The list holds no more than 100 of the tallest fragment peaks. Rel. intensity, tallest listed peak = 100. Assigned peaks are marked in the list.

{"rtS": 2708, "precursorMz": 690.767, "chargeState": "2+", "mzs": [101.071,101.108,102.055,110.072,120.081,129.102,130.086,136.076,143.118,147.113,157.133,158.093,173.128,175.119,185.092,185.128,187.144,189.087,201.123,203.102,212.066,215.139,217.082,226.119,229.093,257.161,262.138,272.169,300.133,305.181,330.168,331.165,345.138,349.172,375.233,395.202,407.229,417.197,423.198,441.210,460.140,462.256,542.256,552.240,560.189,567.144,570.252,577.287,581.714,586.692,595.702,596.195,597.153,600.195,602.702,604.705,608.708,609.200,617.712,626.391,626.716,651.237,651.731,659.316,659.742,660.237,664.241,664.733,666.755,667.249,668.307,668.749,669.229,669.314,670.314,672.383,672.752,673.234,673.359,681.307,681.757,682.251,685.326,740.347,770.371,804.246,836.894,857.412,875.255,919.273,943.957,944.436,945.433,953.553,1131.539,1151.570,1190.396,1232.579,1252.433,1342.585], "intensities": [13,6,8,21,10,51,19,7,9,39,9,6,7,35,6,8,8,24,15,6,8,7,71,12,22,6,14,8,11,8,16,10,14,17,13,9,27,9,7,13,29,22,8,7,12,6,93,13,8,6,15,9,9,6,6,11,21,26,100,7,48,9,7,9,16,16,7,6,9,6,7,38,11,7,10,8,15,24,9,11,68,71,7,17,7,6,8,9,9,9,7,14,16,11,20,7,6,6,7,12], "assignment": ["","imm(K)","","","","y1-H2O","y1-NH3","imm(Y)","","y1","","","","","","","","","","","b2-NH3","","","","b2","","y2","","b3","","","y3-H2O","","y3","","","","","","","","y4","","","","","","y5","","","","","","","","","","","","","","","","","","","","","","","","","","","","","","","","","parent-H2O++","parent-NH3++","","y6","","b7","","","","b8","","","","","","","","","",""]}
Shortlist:
1. NNASTDYDLSDK with a calcium ion in place of two protons (+37.947 Da); the site is not settled (90%)
Protein: Large ribosomal subunit protein uL3 (RPL3, P39023)
Residues: 301-312
Taxon: Homo sapiens

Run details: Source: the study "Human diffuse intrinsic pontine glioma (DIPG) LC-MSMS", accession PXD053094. Sample from Homo sapiens. Experimental condition: material: anti-Flag immunoprecipitate from whole-cell lysate; extract: Flag affinity pull-down, SDS-PAGE gel bands. Protein digestion was performed with trypsin. The instrument was Q Exactive HF, and the fragmentation method was HCD.